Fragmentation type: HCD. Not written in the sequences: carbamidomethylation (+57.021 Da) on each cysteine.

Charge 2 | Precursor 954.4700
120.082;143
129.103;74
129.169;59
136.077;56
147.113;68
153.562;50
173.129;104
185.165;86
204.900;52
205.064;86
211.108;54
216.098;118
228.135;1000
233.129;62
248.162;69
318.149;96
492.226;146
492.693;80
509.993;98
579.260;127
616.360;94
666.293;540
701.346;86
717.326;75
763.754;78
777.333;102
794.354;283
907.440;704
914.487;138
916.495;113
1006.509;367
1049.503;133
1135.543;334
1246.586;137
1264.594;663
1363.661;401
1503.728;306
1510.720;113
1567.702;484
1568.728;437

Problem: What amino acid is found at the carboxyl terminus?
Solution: Lysine, K.

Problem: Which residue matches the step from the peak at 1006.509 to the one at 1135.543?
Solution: Subtraction gives 129.034, which matches the residue mass of glutamate (E) (129.043).

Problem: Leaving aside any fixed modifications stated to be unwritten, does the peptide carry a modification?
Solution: Yes, the peptide is modified: oxidation on M5.

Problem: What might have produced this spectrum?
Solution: LNIGM[+15.9949]VEEVLQSSDETK, probability 99%

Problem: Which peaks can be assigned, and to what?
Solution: y1-H2O 129.103, y1 147.113, GM[+15.9949] internal 205.064, b2-NH3 211.108, QS internal 216.098, b2 228.135, y2 248.162, IGM[+15.9949] internal 318.149, y4 492.226, y5 579.260, y6 666.293, y7-NH3 777.333, y7 794.354, y8 907.440, y9 1006.509, y10 1135.543, y11-H2O 1246.586, y11 1264.594, y12 1363.661, y14-CH4SO 1503.728, y13 1510.720, y14 1567.702

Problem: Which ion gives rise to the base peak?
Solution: m/z 228.135 is b2: the first 2 residues (LN), charge 1+.

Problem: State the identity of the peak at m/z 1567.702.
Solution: The signal at m/z 1567.702 corresponds to y14, namely the last 14 residues (GMVEEVLQSSDETK), charge 1+.

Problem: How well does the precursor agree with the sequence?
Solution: The error is +3.2 ppm, given a calculated m/z of 954.4670.

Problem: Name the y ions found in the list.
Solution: y1, y2, y4, y5, y6, y7, y8, y9, y10, y11, y12, y13 and y14.